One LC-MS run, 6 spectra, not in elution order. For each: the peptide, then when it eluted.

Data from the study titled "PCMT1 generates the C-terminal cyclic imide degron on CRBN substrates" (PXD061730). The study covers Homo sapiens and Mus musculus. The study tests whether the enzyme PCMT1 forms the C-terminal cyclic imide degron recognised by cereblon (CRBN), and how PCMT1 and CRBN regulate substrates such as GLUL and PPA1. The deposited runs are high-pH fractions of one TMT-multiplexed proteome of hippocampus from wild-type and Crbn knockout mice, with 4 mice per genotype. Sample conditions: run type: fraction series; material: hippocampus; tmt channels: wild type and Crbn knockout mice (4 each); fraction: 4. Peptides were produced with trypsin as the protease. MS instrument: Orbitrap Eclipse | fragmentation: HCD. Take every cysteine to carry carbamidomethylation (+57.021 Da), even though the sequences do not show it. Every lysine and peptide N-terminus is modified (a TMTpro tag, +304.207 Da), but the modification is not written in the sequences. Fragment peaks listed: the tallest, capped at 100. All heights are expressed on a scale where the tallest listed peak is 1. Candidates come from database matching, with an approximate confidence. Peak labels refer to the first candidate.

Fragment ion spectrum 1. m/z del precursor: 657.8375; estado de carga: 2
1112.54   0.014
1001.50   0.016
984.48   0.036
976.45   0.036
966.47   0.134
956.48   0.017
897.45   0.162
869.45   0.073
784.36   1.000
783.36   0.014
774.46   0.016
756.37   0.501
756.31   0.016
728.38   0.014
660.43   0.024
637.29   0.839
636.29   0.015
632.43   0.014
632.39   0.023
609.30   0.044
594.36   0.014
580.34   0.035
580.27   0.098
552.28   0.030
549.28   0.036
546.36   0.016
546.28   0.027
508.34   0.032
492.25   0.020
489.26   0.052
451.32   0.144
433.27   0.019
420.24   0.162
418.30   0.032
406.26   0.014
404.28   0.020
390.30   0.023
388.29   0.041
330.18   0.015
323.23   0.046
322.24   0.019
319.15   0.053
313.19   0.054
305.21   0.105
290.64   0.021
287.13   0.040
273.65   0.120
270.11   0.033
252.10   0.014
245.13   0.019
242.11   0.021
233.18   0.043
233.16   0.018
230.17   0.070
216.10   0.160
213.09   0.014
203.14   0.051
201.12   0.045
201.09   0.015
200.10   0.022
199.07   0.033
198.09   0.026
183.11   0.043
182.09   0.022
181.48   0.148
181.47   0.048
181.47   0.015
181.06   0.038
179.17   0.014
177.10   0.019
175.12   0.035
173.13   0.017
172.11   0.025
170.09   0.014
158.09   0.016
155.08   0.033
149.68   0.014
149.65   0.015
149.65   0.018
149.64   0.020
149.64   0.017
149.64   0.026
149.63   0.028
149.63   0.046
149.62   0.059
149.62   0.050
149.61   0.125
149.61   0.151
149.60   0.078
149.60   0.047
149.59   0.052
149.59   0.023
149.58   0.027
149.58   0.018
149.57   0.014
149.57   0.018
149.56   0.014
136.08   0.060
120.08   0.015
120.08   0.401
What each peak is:
784.36,b4
637.29,b3
756.37,a4
120.08,immonium F
420.24,b1
897.45,b5
216.10,internal-SQ
966.47,b6-H2O
305.21,cleaved tag
580.27,b2
869.45,a5
313.19,y3-H2O
203.14,y2
201.12,internal-LS
609.30,a3
183.11,internal-LS-H2O
287.13,internal-SQA
984.48,b6
552.28,a2
198.09,internal-SQ-H2O
172.11,internal-QA-CO
200.10,internal-QA
956.48,a6
173.13,internal-LS-CO
1112.54,b7
ID: DCGFLSQAL
Estimated confidence: near certain
Retention time: 119.1 min

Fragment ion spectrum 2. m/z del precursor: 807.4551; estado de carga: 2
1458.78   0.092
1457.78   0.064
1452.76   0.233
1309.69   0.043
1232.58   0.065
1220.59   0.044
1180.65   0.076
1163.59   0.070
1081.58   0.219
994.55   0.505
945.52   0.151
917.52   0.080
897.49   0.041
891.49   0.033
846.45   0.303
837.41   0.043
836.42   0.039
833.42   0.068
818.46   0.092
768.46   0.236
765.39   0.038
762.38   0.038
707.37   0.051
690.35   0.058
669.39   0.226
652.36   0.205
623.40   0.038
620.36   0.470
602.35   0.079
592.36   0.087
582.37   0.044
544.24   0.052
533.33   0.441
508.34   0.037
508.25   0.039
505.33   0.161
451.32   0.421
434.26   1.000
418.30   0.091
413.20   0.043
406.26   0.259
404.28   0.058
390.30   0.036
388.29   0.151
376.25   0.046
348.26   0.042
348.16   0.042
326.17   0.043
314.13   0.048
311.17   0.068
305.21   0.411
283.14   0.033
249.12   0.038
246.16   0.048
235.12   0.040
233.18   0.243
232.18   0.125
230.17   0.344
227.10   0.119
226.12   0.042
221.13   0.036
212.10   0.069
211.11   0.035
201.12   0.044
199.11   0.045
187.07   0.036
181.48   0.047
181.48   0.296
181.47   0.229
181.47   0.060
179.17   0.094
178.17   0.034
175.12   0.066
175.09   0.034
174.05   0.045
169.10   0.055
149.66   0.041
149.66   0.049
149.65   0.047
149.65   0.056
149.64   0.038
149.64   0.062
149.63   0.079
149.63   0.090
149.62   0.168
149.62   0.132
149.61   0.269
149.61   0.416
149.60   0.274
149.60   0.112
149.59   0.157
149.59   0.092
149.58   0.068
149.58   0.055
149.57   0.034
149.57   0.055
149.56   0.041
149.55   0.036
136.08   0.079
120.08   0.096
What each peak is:
434.26,b1
994.55,y5
620.36,b3
533.33,b2
451.32,y1
305.21,cleaved tag
846.45,b5
406.26,a1
768.46,y3
669.39,y2
1081.58,y6
652.36,y2-NH3
505.33,a2
945.52,b6
227.10,internal-PE
818.46,a5
592.36,a3
917.52,a6
602.35,b3-H2O
1180.65,y7
1163.59,b7
544.24,internal-PEVW[Dioxidation]
314.13,internal-SPE
199.11,internal-PE-CO
326.17,internal-PEV
413.20,internal-VSPE
897.49,y4
ID: EVSPEVW[Dioxidation]K
Estimated confidence: very likely
Retention time: 100.5 min

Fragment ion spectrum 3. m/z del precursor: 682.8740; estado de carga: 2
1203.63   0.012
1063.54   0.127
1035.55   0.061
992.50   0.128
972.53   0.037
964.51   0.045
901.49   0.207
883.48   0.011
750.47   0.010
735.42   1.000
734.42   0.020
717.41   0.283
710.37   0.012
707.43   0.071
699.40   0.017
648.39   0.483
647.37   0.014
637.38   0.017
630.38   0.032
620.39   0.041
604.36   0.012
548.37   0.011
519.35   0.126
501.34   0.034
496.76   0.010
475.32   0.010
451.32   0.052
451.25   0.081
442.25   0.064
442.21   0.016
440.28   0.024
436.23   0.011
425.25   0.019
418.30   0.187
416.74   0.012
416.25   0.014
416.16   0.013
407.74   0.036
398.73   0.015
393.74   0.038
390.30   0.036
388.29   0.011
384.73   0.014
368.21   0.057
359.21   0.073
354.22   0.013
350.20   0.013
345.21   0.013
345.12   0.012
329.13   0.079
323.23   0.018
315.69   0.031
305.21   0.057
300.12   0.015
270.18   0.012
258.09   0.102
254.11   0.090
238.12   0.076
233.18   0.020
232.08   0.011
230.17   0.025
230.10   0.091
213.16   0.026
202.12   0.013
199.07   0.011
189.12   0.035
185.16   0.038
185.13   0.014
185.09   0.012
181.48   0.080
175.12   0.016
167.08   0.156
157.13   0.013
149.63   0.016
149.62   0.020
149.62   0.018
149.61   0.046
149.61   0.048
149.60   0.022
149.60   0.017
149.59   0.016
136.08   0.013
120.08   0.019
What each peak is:
735.42,b4
648.39,b3
717.41,b4-H2O
418.30,b1
167.08,internal-SP-H2O
992.50,b6
1063.54,b7
519.35,b2
258.09,internal-PC
230.10,internal-PC-CO
329.13,internal-PCA
707.43,a4
1035.55,a7
305.21,cleaved tag
964.51,a6
620.39,a3
185.16,internal-LV-CO
390.30,a1
189.12,y2
501.34,b2-H2O
630.38,b3-H2O
213.16,internal-LV
442.21,internal-PCAL
185.13,internal-AL
416.16,internal-SPCA
157.13,internal-AL-CO
345.12,internal-SPC
185.09,internal-SP
232.08,internal-CA
ID: LTESPCALVA
Estimated confidence: near certain
Retention time: 107.7 min

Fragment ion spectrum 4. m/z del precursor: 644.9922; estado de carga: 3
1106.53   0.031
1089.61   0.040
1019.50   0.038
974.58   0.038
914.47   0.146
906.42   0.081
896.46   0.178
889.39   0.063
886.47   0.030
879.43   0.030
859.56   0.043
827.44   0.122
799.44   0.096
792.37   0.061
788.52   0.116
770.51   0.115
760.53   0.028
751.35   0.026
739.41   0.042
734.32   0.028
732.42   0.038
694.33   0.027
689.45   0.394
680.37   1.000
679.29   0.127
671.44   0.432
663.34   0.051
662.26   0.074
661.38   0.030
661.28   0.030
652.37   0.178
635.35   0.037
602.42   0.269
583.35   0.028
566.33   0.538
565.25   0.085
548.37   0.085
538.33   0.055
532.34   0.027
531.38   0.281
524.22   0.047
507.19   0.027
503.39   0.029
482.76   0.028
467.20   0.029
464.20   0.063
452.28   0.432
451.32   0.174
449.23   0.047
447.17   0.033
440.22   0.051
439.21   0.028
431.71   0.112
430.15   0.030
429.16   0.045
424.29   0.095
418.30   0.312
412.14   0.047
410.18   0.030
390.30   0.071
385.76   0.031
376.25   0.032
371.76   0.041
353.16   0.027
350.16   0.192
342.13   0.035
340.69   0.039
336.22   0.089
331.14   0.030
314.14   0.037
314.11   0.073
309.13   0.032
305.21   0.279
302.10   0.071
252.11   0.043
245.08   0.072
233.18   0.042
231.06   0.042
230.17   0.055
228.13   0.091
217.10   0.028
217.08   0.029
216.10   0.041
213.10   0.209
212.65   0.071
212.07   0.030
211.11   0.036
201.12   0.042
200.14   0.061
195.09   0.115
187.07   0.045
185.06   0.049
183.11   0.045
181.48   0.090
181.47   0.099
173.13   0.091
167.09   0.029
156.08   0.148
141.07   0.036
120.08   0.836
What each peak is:
680.37,b3
120.08,immonium F
566.33,b2
452.28,b1
305.21,cleaved tag
213.10,y2
350.16,y3
896.46,b5-H2O
652.37,a3
156.08,y1
914.47,b5
679.29,y6
827.44,b4
195.09,y2-H2O
799.44,a4
424.29,a1
228.13,internal-LN
173.13,internal-SL-CO
565.25,y5
906.42,y8
662.26,y6-NH3
464.20,y4
889.39,y8-NH3
792.37,y7
200.14,internal-LN-CO
538.33,a2
663.34,b3-NH3
183.11,internal-SL-H2O
252.11,internal-NH
201.12,internal-SL
216.10,internal-NT
1019.50,y9
447.17,y4-NH3
309.13,internal-NHG
1106.53,y10
661.28,y6-H2O
331.14,y6-H2O^2+
886.47,a5
410.18,internal-TNHG
467.20,internal-NTNH
353.16,internal-TNH
ID: FNNFSLNLNTNHGH
Estimated confidence: near certain
Retention time: 117.3 min

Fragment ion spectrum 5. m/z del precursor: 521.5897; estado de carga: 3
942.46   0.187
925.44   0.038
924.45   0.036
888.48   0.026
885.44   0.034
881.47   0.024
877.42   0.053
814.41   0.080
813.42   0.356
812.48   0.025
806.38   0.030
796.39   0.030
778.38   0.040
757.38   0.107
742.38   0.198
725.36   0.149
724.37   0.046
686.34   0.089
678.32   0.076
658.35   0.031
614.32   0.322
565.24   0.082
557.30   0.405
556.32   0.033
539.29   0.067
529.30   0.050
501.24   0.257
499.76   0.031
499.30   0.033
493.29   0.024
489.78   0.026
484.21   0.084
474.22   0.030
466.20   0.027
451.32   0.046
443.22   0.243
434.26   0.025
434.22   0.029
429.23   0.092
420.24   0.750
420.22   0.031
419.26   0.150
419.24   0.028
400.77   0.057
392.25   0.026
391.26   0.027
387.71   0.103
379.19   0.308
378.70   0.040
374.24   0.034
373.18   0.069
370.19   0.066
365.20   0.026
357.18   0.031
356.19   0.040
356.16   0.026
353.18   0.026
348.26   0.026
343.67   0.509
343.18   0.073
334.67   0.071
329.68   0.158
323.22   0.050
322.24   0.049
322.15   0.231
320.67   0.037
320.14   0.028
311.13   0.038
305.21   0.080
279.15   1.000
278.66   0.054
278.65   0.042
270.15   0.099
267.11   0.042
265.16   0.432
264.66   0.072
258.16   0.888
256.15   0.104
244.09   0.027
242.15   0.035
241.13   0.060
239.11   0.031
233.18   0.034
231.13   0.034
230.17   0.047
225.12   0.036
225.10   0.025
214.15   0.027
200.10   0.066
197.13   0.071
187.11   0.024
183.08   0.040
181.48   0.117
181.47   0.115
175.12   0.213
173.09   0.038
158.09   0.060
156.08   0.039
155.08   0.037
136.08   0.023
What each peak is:
279.15,b2^2+
258.16,y2-CH4SO
420.24,b1
343.67,b3^2+
557.30,b2
813.42,y7-CH4SO
614.32,y5-CH4SO
379.19,b4^2+
501.24,y4-CH4SO
443.22,b5^2+
322.15,y2
175.12,y1
742.38,y6-CH4SO
942.46,y8-CH4SO
757.38,b4
270.15,b2-H2O^2+
686.34,b3
565.24,y4
305.21,cleaved tag
678.32,y5
334.67,b3-H2O^2+
373.18,y3-CH4SO
539.29,b2-H2O
370.19,b4-H2O^2+
200.10,internal-AQ
158.09,y1-NH3
877.42,y7
529.30,a2
267.11,internal-HE
242.15,internal-QI
885.44,b5
357.18,internal-IQD
239.11,internal-HE-CO
658.35,a3
499.76,b6^2+
806.38,y6
434.22,b5-H2O^2+
466.20,internal-HEAQ
214.15,internal-QI-CO
244.09,internal-QD
392.25,a1
ID: N[Deamidated]HEAQIQDM[Oxidation]R
Estimated confidence: near certain
Retention time: 48.4 min

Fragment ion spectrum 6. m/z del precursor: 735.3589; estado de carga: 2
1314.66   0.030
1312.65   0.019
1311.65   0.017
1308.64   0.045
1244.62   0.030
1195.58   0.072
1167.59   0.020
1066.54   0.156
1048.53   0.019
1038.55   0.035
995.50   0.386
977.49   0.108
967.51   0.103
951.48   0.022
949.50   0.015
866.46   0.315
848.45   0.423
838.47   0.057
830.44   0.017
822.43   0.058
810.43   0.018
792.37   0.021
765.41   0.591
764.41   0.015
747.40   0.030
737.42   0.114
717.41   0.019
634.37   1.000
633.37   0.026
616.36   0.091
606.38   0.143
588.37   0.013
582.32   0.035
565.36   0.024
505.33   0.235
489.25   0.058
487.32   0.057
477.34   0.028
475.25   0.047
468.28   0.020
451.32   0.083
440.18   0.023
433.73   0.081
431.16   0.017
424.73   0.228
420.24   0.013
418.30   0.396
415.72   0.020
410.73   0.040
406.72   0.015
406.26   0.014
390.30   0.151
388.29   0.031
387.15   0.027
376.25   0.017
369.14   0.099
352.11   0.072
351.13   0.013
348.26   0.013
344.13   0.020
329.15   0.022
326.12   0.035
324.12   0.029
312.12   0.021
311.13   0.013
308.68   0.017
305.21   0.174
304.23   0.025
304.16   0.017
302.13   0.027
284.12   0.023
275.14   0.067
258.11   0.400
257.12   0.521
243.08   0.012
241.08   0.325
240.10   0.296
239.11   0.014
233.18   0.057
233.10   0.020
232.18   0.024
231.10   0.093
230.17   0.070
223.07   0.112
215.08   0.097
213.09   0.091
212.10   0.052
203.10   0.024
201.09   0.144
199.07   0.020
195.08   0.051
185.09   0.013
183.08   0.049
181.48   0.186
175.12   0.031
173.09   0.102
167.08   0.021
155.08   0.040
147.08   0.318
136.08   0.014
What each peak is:
634.37,b3
765.41,b4
257.12,y2-H2O
848.45,b5-H2O
258.11,y2-NH3
418.30,b1
995.50,b6
147.08,y1
866.46,b5
505.33,b2
305.21,cleaved tag
1066.54,b7
390.30,a1
201.09,internal-EA
606.38,a3
737.42,a4
977.49,b6-H2O
967.51,a6
173.09,internal-EA-CO
215.08,internal-MT-H2O
231.10,internal-TE
616.36,b3-H2O
213.09,internal-TE-H2O
1195.58,b8
275.14,y2
487.32,b2-H2O
838.47,a5
183.08,internal-EA-H2O
1038.55,a7
747.40,b4-H2O
477.34,a2
302.13,internal-TEA
387.15,y3-NH3
203.10,internal-TE-CO
284.12,internal-TEA-H2O
329.15,internal-AEQ
1167.59,a8
233.10,internal-MT
1048.53,b7-H2O
311.13,internal-AEQ-H2O
ID: LSEMTEAEQQ
Estimated confidence: near certain
Retention time: 85.1 min